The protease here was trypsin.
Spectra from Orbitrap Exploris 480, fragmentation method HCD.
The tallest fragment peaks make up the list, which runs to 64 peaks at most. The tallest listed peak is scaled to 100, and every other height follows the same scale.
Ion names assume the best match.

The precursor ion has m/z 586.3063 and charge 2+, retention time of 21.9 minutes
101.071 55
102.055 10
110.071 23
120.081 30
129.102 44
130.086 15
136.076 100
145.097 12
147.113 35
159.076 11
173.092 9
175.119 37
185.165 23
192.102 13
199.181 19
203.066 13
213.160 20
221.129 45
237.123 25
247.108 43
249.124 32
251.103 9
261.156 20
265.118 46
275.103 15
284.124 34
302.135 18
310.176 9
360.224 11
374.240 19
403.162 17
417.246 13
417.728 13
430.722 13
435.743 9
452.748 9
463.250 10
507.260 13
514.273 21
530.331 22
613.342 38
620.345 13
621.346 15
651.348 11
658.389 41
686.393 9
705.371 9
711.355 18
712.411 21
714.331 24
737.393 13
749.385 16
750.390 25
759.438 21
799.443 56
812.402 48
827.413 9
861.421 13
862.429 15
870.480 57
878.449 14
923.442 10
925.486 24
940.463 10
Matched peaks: {"imm. H": 110.071, "y1": 175.119, "b2": 203.066, "b3-H2O": 284.124, "b3": 302.135, "y8(2+)": 435.743, "y4": 514.273, "y5": 613.342, "y6": 712.411, "y7": 799.443, "y8": 870.480}
Top hit: DSVASVVTTHR - secure, 99%
Modifications: none
Formula: C48H82N16O18
Mass error: -1.1 ppm
Intensity explained: 22%
Cleavages seen: 7 of 10
Stretches of unproven order: D1-S2, T8-H10